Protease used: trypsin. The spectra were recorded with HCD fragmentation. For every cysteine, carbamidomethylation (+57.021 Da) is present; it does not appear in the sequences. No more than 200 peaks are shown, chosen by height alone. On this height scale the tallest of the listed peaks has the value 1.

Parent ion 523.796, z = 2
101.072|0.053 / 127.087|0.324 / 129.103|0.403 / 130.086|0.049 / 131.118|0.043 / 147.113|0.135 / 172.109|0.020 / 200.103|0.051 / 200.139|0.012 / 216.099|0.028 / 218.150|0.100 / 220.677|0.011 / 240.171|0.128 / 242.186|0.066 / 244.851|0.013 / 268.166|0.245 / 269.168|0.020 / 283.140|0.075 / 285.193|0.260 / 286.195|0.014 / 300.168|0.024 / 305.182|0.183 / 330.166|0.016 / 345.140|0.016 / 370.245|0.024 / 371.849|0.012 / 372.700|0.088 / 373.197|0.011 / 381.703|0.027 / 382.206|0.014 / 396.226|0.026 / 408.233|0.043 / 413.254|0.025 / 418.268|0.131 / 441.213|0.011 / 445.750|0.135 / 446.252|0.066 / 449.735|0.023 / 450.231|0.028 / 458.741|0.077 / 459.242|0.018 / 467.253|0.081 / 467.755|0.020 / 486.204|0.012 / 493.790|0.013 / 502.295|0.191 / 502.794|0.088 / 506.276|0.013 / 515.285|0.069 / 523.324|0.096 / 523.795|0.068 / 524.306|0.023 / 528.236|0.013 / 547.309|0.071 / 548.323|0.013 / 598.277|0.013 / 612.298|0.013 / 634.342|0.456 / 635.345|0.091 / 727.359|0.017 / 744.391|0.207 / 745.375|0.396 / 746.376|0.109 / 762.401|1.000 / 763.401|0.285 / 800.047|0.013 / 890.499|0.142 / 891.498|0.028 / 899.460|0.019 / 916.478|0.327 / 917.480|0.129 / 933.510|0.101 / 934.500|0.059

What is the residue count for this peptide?
9 residues long.

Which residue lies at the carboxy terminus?
K, lysine.

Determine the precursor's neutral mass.
Mass (neutral) 1045.577 Da, computed as (m/z − 1.00728) × 2.

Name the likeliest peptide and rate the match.
#1 (carb)-IKQSELSAK - 98%

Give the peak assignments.
101.07 immonium Q
129.10 a1
130.09 y1-17
147.11 y1
200.14 y2-18
216.10 internal-QS
218.15 y2
268.17 b2-17
269.17 b2-17 M+1
285.19 b2
286.20 b2 M+1
305.18 y3
330.17 internal-SEL
345.14 internal-QSE
372.70 y7-18^2+
381.70 y7^2+
382.21 y7^2+ M+1
396.23 b3-17
413.25 b3
418.27 y4
445.75 y8^2+
446.25 y8^2+ M+1
515.29 precursor-17^2+
523.80 precursor^2+
547.31 y5
612.30 b5-17
634.34 y6
635.35 y6 M+1
744.39 y7-18
745.38 y7-17
746.38 y7-17 M+1
762.40 y7
763.40 y7 M+1
890.50 y8
891.50 y8 M+1

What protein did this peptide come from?
Apolipoprotein C-I (APOC1, P02654), residues 55 to 63.